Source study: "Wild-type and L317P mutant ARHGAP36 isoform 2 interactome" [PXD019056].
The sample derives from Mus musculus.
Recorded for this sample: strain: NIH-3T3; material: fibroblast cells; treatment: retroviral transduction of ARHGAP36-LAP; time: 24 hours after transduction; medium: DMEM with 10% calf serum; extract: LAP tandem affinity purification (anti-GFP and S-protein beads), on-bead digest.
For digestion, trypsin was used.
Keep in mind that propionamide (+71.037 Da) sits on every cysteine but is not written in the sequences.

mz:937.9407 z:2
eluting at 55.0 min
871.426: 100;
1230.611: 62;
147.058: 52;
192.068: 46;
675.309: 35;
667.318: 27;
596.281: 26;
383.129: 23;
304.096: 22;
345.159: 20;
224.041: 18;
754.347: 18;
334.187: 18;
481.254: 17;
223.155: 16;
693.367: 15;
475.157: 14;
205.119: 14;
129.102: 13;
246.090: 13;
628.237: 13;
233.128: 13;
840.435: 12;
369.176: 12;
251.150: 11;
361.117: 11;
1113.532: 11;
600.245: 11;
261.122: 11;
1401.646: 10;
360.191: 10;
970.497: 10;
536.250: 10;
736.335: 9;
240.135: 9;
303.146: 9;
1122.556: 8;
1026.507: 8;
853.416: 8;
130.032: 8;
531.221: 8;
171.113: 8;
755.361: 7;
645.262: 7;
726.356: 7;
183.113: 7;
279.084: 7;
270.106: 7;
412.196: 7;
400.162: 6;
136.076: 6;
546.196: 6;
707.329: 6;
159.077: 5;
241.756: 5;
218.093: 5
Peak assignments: {"y2": 205.119, "y6": 675.309, "y8": 871.426, "y9": 970.497, "y11": 1230.611, "b2": 171.113, "b3": 345.159, "b5": 531.221, "b6": 645.262, "y8-H2O": 853.416, "b6-NH3": 628.237, "internal PVH": 334.187, "internal PYV": 360.191, "internal CEG": 361.117, "internal HFD": 400.162, "internal CEGN": 475.157, "internal PVHF": 481.254, "internal PVHFD": 596.281, "internal PVHFDA": 667.318, "internal PYVPVH": 693.367, "imm. Y": 136.076}
Peptide: VACEGNPYVPVHFDASV, 99%
Molecular formula: C84H123N21O26S
Monoisotopic mass: 1873.8669 Da
Mass error: -0.0 ppm
Explained intensity: 50%
Cleavages seen: 8 of 16
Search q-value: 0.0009
Taxon: Bos taurus
Neutral mass: 1873.867 Da
Cleavage: one end was not made by the enzyme
Order not fixed by the main ion series: V1-A2, E4-G5, P7-Y8, P10-V11, H12-A15, S16-V17